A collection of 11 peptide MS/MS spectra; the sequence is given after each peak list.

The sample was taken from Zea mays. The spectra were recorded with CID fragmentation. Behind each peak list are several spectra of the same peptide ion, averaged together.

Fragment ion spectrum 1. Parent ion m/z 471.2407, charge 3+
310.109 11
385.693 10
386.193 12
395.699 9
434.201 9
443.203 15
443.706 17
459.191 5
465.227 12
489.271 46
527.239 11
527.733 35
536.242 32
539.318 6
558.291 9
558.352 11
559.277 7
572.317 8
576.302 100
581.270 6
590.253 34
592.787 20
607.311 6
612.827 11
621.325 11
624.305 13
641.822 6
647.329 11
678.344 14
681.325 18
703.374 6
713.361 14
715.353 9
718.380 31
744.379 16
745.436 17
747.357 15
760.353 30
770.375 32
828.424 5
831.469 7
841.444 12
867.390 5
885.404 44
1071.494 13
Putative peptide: QVIWDGHSGSIGR 99%
Backbone bonds with an ion: 7 of 12
Annotation: 310.109 internal DGH | 385.693 y8++ | 434.201 y9-H2O++ | 443.203 y9++ | 443.706 y9++ M+1 | 465.227 parent-H2O+++ | 489.271 y5 | 527.239 y10-H2O++ | 527.733 y10-NH3++ | 536.242 y10++ | 558.291 y6-H2O | 559.277 y6-NH3 | 576.302 y6 | 592.787 y11++ | 624.305 b5-H2O | 681.325 b6-H2O | 713.361 y7 | 770.375 y8 | 867.390 y9-H2O | 885.404 y9 | 1071.494 y10

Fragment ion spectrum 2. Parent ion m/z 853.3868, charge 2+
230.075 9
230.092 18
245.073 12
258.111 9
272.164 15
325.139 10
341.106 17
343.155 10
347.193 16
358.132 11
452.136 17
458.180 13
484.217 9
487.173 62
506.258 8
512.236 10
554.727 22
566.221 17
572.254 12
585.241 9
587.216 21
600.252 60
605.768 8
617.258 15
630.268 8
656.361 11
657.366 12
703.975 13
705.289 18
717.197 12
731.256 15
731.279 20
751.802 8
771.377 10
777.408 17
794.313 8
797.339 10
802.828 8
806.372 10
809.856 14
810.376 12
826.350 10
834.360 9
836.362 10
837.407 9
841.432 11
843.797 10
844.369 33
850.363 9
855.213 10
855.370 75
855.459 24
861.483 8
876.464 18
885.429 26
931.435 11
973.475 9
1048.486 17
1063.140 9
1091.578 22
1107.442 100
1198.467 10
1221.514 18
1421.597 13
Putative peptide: SPTGDEAYNDN[Deamidated]GLVPR 99%
Backbone bonds with an ion: 9 of 15
Annotation: 272.164 y2 | 343.155 b4 | 458.180 b5 | 587.216 b6 | 656.361 y6 | 771.377 y7 | 809.856 y15++ | 844.369 parent-H2O++ | 885.429 y8 | 1048.486 y9

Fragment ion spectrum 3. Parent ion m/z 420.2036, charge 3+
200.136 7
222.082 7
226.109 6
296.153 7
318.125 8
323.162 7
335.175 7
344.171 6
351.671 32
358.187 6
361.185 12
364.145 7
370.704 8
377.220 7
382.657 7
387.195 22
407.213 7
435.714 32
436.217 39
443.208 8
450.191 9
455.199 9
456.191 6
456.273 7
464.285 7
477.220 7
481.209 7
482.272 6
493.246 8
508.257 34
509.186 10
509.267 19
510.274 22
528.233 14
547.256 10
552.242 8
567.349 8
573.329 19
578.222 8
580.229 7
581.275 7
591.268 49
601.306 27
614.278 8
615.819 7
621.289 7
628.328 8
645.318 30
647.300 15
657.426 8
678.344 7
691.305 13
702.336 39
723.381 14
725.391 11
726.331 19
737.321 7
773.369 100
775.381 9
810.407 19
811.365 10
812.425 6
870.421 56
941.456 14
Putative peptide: TSEAPAGHFWR 99%
Backbone bonds with an ion: 7 of 10
Annotation: 318.125 b3 | 323.162 y4++ | 344.171 y2-NH3 | 351.671 y5++ | 361.185 y2 | 387.195 y6++ | 435.714 y7++ | 508.257 y3 | 509.267 y3 M+1 | 528.233 internal GHFW | 614.278 b7 | 645.318 y4 | 702.336 y5 | 773.369 y6 | 870.421 y7 | 941.456 y8

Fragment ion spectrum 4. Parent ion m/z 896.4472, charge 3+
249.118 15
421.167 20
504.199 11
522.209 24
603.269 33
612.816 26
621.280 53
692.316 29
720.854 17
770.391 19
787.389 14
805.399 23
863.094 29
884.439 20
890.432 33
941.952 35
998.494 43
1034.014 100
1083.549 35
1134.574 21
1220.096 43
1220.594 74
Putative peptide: TFGDTVAIDDLVTDGPGVGADSRPVGR 90%
Backbone bonds with an ion: 10 of 26
Annotation: 249.118 b2 | 421.167 b4 | 504.199 b5-H2O | 522.209 b5 | 603.269 b6-H2O | 612.816 y13++ | 621.280 b6 | 692.316 b7 | 720.854 y15++ | 770.391 y16++ | 787.389 b8-H2O | 805.399 b8 | 884.439 y18++ | 890.432 parent-H2O+++ | 941.952 y19++ | 998.494 y20++ | 1034.014 y21++ | 1083.549 y22++ | 1220.096 y25++ | 1220.594 y25++ M+1

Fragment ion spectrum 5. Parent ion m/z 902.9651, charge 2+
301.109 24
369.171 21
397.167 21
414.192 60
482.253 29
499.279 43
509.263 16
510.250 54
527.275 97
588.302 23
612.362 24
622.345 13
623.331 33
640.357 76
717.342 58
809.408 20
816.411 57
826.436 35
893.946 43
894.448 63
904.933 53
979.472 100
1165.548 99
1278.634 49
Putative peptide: QGDLIIWYVEQQNAK 99%
Backbone bonds with an ion: 8 of 14
Annotation: 301.109 b3 | 397.167 b4-NH3 | 414.192 b4 | 499.279 a5 | 509.263 b5-H2O | 510.250 b5-NH3 | 527.275 b5 | 588.302 y5 | 612.362 a6 | 622.345 b6-H2O | 623.331 b6-NH3 | 640.357 b6 | 717.342 y6 | 809.408 b7-NH3 | 816.411 y7 | 826.436 b7 | 893.946 parent-H2O++ | 894.448 parent-H2O++ M+1 | 979.472 y8 | 1165.548 y9 | 1278.634 y10

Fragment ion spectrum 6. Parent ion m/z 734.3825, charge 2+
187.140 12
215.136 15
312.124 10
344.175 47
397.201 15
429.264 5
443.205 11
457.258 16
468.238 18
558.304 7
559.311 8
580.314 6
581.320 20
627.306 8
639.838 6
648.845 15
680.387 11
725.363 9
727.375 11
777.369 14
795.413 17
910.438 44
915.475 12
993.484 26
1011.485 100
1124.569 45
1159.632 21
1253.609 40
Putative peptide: TLEITDDVLASYK 99%
Backbone bonds with an ion: 9 of 12
Annotation: 187.140 a2 | 215.136 b2 | 344.175 b3 | 397.201 y3 | 429.264 a4 | 443.205 internal DDVL | 457.258 b4 | 468.238 y4 | 558.304 b5 | 581.320 y5 | 627.306 y11++ | 680.387 y6 | 725.363 parent-H2O++ | 795.413 y7 | 910.438 y8 | 1011.485 y9 | 1124.569 y10 | 1253.609 y11

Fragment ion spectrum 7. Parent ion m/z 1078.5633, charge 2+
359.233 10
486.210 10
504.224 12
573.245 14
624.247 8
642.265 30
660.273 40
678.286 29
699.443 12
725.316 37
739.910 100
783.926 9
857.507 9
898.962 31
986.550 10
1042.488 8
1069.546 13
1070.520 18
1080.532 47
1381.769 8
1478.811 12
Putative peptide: SIDSTSSPPGLQESALNILAR 90%
Backbone bonds with an ion: 8 of 20
Annotation: 359.233 y3 | 486.210 b5-H2O | 504.224 b5 | 573.245 b6-H2O | 660.273 b7-H2O | 678.286 b7 | 699.443 y6 | 739.910 y14++ | 857.507 y8 | 986.550 y9 | 1042.488 b11 | 1069.546 parent-H2O++ | 1381.769 y13 | 1478.811 y14

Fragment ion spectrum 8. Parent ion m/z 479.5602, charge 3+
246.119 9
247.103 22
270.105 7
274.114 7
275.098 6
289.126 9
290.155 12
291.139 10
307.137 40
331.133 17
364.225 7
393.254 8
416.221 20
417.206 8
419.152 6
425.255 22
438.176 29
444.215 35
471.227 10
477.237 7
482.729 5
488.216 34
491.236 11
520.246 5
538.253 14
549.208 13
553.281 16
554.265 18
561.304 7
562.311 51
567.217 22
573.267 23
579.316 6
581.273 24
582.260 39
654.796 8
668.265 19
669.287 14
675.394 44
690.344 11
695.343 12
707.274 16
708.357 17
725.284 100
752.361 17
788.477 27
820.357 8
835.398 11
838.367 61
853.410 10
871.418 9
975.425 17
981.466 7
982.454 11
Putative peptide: QYGIHLGTEMC[Carbamidomethyl]K 99%
Backbone bonds with an ion: 9 of 11 | Species: Zea mays
Annotation: 274.114 b2-H2O | 275.098 b2-NH3 | 289.126 y2-H2O | 291.139 b5-H2O++ | 307.137 y2 | 331.133 b3-H2O | 364.225 internal IHL | 419.152 internal GTEM | 438.176 y3 | 444.215 b4-H2O | 471.227 internal YGIH | 488.216 y8++ | 491.236 b9-H2O++ | 549.208 y4-H2O | 567.217 y4 | 573.267 y10++ | 581.273 b5-H2O | 582.260 b5-NH3 | 654.796 y11++ | 668.265 y5 | 695.343 b6-NH3 | 707.274 y6-H2O | 725.284 y6 | 752.361 b7-NH3 | 820.357 y7-H2O | 838.367 y7 | 853.410 b8-NH3 | 975.425 y8 | 981.466 b9-H2O | 982.454 b9-NH3

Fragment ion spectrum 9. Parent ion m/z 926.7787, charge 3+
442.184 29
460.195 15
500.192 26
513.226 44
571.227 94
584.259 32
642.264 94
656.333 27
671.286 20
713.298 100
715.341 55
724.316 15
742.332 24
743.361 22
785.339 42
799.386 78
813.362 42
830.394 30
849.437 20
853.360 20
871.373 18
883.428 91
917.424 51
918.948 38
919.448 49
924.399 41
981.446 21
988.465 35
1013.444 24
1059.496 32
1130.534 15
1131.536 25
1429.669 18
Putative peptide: [Acetyl]-SAPSDAAAASAAPAPAPTTAAASSSGGFTFK 99%
Backbone bonds with an ion: 16 of 30
Annotation: 442.184 internal PSDAA | 500.192 b5 | 513.226 internal PSDAAA | 571.227 b6 | 642.264 b7 | 656.333 y6 | 713.298 b8 | 715.341 y15++ | 743.361 y7 | 799.386 y17++ | 813.362 y8-NH3 | 830.394 y8 | 853.360 b10-H2O | 871.373 b10 | 883.428 y19++ | 917.424 y9 | 918.948 y20++ | 919.448 y20++ M+1 | 924.399 b11-H2O | 988.465 y10 | 1013.444 b12 | 1059.496 y11 | 1130.534 y12 | 1131.536 y26-NH3++ | 1429.669 y15

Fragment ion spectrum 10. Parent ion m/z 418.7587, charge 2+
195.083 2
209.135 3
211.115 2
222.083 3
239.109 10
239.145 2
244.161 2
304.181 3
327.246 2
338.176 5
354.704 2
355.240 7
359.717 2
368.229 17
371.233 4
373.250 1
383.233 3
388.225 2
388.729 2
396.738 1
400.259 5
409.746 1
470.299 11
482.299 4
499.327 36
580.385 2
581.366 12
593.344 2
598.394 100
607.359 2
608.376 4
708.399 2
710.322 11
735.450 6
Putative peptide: THVVRPK 99%
Backbone bonds with an ion: 5 of 6
Annotation: 211.115 a2 | 239.109 b2 | 244.161 y2 | 338.176 b3 | 355.240 internal VVR | 359.717 y6-NH3++ | 368.229 y6++ | 383.233 y3-NH3 | 400.259 y3 | 409.746 parent-H2O++ | 482.299 y4-NH3 | 499.327 y4 | 581.366 y5-NH3 | 593.344 b5 | 598.394 y5 | 735.450 y6

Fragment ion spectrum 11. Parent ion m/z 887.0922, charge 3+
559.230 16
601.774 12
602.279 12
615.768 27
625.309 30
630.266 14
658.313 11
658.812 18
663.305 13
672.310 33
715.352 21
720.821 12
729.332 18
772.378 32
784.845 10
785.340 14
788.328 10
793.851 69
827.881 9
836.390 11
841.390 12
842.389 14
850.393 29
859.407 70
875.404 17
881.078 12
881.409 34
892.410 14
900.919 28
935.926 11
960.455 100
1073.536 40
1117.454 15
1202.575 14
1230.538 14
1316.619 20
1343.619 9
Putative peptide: SKDPSDGTEEALLNELTSFDSYLK 90%
Backbone bonds with an ion: 11 of 23
Annotation: 559.230 b11++ | 615.768 b12++ | 625.309 y5 | 630.266 b6 | 658.812 y11++ | 663.305 b13-H2O++ | 672.310 b13++ | 715.352 y12++ | 720.821 b14-NH3++ | 729.332 b14++ | 772.378 y6 | 784.845 b15-H2O++ | 785.340 b15-NH3++ | 788.328 b8 | 793.851 b15++ | 841.390 y7-H2O | 842.389 y7-NH3 | 850.393 b16++ | 859.407 y7 | 881.078 parent-H2O+++ | 881.409 parent-NH3+++ | 892.410 b17-NH3++ | 900.919 b17++ | 935.926 b18-NH3++ | 960.455 y8 | 1073.536 y9 | 1117.454 b11 | 1202.575 y10 | 1230.538 b12 | 1316.619 y11 | 1343.619 b13